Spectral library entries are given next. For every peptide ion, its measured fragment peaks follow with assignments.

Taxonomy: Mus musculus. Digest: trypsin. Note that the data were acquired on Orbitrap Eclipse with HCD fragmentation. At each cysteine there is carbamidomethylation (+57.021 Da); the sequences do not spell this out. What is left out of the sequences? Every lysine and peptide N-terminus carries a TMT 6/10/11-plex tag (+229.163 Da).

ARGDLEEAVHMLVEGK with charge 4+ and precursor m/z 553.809
[110.071,8633] = H immonium
[110.074,174]
[110.076,139]
[120.081,176]
[136.076,207]
[172.115,147]
[181.572,638]
[185.164,300]
[193.108,218]
[217.137,636] = int ML-CO
[230.170,1747] = whole tag
[245.132,295] = int ML
[248.180,234]
[269.106,261] = int HM
[270.108,320]
[279.189,245]
[315.182,1476] = b4++
[364.180,236]
[376.275,1157] = y1
[389.181,128]
[415.901,147]
[417.177,158]
[421.905,418]
[422.245,191]
[427.236,723] = b6-H2O++
[432.294,130]
[433.297,3828] = y2
[436.245,806] = b6++
[436.568,1869] = b10+++
[470.916,133]
[480.248,139] = b11+++
[486.769,969]
[491.302,203]
[500.268,157]
[500.766,4297] = b7++
[522.287,1295]
[535.786,361]
[536.285,10000] = b8++
[544.329,643] = y3-H2O
[561.337,156]
[562.339,4316] = y3
[571.821,1863]
[585.318,276]
[585.819,9380] = b9++
[590.371,231]
[591.373,242]
[612.330,390] = b4-NH3
[629.356,269] = b4
[640.351,532]
[654.348,1270] = b10++
[661.407,3367] = y4
[774.491,1866] = y5
[854.457,150] = b6-NH3
[871.482,263] = b6
[905.531,571] = y6
[972.528,228] = a7
[983.496,146] = b7-NH3
[1000.524,1166] = b7
[1043.567,641] = a8
[1054.535,166] = b8-NH3
[1071.562,3059] = b8
[1142.635,1434] = a9
[1153.603,138] = b9-NH3
[1170.630,1837] = b9
Certainty: 0.99

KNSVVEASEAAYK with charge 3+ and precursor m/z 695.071
[110.071,385]
[136.076,655] = Y immonium
[173.149,712]
[175.156,385]
[176.160,542]
[186.153,765]
[188.160,964]
[217.082,399]
[229.167,1254]
[230.170,10000] = whole tag
[247.197,405]
[248.180,610]
[288.119,558] = int EAS
[317.202,695]
[337.241,444]
[344.213,1082]
[351.239,489] = b2++
[361.203,687]
[362.206,870]
[376.275,3328] = y1
[380.757,2235]
[389.197,1429]
[390.201,2139]
[394.755,2708] = b3++
[415.286,591]
[430.291,2988]
[433.297,853]
[444.289,1907] = b4++
[474.286,447]
[475.289,472]
[480.327,461]
[493.823,992] = b5++
[494.324,1323]
[502.281,839]
[503.284,1215]
[539.338,1674] = y2
[544.346,446]
[544.848,600]
[558.344,1760] = b6++
[558.845,1956] = b6++ M+1
[561.335,388]
[562.340,521]
[593.863,558] = b7++
[594.364,753] = b7++ M+1
[601.349,1118]
[610.375,1214] = y3
[637.879,452]
[681.412,906] = y4
[690.378,562]
[691.381,695]
[700.417,552]
[704.454,489]
[788.501,418] = b3
[789.446,498]
[790.449,637]
[830.461,417]
[859.574,399] = a4
[887.570,558] = b4
[889.516,424]
[897.485,421] = y6
[1116.682,398]
[1232.691,382]
[1233.673,638]
[1235.678,725]
Certainty: 0.99